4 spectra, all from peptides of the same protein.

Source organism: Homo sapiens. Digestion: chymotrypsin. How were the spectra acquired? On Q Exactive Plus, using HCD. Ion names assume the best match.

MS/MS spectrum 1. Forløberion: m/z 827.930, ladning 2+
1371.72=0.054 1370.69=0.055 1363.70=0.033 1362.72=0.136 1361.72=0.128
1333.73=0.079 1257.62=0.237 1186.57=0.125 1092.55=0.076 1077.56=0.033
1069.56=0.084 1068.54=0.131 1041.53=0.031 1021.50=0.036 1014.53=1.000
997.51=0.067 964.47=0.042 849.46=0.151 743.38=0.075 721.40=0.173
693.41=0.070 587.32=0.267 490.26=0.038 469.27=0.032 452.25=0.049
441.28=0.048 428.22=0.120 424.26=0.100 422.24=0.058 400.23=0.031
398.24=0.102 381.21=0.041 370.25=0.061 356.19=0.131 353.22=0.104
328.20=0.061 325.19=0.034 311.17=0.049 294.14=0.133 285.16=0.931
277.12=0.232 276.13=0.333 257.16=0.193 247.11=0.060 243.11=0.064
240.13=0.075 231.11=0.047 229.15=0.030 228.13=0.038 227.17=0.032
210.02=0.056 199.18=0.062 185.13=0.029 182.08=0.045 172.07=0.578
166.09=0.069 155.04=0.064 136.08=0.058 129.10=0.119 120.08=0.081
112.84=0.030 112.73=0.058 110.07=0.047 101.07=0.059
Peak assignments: {"y9": 1014.53, "b3": 285.16, "b2": 172.07, "y2-H2O": 276.13, "y5": 587.32, "y12": 1257.62, "y2-NH3": 277.12, "a3": 257.16, "b14 M+1": 1362.72, "y2": 294.14, "b11": 1068.54, "b14": 1361.72, "y11": 1186.57, "internal PRSS": 428.22, "b4": 398.24, "immonium F": 120.08, "a14": 1333.73, "y7-H2O": 743.38, "y1": 166.09, "y9-NH3": 997.51, "b2-NH3": 155.04, "internal LI-CO": 199.18, "a4": 370.25, "immonium Q": 101.07, "internal PPVQ": 422.24, "y13": 1370.69, "b5-NH3": 452.25, "a5": 441.28, "b10-NH3": 964.47, "b4-NH3": 381.21, "y4": 490.26, "internal NL": 228.13, "internal PVQ": 325.19, "internal LI": 227.17, "b5": 469.27, "internal IA": 185.13}
Top hit: GNLIAGDPRSSPPVQF
Confidence in the match: 0.99

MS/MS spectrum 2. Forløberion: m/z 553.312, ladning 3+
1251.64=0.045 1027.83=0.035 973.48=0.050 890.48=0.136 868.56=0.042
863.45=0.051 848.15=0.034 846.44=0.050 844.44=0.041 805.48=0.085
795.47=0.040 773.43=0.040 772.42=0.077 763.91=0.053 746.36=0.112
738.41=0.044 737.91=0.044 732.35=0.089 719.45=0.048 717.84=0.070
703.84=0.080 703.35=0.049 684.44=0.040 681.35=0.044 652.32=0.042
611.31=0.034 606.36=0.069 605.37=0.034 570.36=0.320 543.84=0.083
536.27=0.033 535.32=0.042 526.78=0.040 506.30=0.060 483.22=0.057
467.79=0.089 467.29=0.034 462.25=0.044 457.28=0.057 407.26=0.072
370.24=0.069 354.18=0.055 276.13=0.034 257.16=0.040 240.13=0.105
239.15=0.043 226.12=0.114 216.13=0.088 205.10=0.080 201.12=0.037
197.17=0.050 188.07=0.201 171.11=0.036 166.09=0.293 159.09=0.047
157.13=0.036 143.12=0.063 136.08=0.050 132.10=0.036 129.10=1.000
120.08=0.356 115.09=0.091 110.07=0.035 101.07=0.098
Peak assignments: {"b2-H2O++": 120.08, "b5": 570.36, "y1": 166.09, "b2-NH3": 240.13, "immonium Q": 101.07, "y3": 407.26, "y5": 606.36, "b3": 370.24, "internal PQQE": 483.22, "b4": 457.28, "internal PQQ": 354.18, "y7": 863.45, "y7-NH3": 846.44, "b13-NH3++": 738.41, "b13-H2O++": 737.91, "b2-H2O": 239.15, "y4": 535.32, "b9++": 526.78, "b2": 257.16, "b7": 795.47, "y9-NH3++": 536.27}
Top hit: KQLSLPQQEAQKIF
Confidence in the match: 0.99

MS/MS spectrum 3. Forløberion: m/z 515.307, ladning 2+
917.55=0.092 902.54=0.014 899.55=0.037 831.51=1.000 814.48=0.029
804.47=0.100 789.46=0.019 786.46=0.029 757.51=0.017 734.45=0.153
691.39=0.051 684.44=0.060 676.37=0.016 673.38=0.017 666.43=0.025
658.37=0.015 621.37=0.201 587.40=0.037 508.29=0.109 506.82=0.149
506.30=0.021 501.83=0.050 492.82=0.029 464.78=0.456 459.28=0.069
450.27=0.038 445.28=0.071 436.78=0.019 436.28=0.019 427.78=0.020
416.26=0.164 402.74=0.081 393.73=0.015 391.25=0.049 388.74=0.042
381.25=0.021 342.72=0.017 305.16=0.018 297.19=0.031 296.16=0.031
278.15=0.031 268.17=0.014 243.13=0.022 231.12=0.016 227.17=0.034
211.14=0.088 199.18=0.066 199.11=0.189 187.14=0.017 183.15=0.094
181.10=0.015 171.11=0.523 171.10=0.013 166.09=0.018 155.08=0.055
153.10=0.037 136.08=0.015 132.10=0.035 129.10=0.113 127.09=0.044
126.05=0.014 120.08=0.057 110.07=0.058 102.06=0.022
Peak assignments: {"y7": 831.51, "a2": 171.11, "y8++": 464.78, "y5": 621.37, "b2": 199.11, "y7++": 416.26, "y6": 734.45, "y4": 508.29, "internal PL-CO": 183.15, "internal PL": 211.14, "internal LL-CO": 199.18, "immonium F": 120.08, "internal LL": 227.17, "b3-H2O": 278.15, "b3": 296.16, "y7-NH3": 814.48, "internal PLLSVR": 666.43, "parent-H2O++": 506.30, "y1": 166.09, "y2-NH3": 305.16, "b2-H2O": 181.10, "a3": 268.17}
Top hit: TPPLLSVRF
Confidence in the match: 0.99

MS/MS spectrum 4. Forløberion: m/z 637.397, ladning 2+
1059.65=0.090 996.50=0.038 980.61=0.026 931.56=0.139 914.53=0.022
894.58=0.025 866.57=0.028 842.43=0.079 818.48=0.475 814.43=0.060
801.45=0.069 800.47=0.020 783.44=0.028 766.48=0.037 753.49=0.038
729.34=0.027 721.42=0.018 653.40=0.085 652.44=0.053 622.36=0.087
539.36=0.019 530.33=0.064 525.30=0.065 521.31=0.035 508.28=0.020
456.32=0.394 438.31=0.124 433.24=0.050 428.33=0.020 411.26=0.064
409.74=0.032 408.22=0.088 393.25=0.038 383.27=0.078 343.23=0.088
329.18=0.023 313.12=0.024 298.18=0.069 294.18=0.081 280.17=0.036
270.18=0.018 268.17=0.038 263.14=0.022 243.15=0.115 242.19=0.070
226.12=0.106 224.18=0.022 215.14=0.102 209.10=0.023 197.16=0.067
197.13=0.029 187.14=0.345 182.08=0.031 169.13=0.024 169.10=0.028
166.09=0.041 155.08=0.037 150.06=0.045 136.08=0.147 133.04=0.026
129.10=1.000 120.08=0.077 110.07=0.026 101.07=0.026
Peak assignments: {"y7": 818.48, "b4": 456.32, "a2": 187.14, "y8": 931.56, "b4-H2O": 438.31, "internal NK": 243.15, "b2": 215.14, "y9": 1059.65, "y3": 408.22, "b3": 343.23, "y5": 622.36, "internal PVTINK": 653.40, "y2": 294.18, "immonium F": 120.08, "internal LK": 242.19, "y7-NH3": 801.45, "internal PVT": 298.18, "internal PVTIN": 525.30, "internal LPVT": 411.26, "y9++": 530.33, "b6": 652.44, "y1": 166.09, "b7": 753.49, "internal PVT-H2O": 280.17, "y4": 521.31, "y7++": 409.74, "b2-H2O": 197.13, "b8": 866.57, "b9": 980.61, "internal TIN": 329.18, "y8-NH3": 914.53, "y7-H2O": 800.47, "y6": 721.42}
Top hit: TLKLPVTINKF
Confidence in the match: 0.99

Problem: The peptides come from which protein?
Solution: AP-2 complex subunit alpha-1 (AP2A1, O95782).

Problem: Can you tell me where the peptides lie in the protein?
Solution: GNLIAGDPRSSPPVQF (508-523), TPPLLSVRF (836-844), TLKLPVTINKF (854-864), KQLSLPQQEAQKIF (880-893).

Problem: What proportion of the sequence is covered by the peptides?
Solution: They account for 50 of the protein's 977 residues (5%).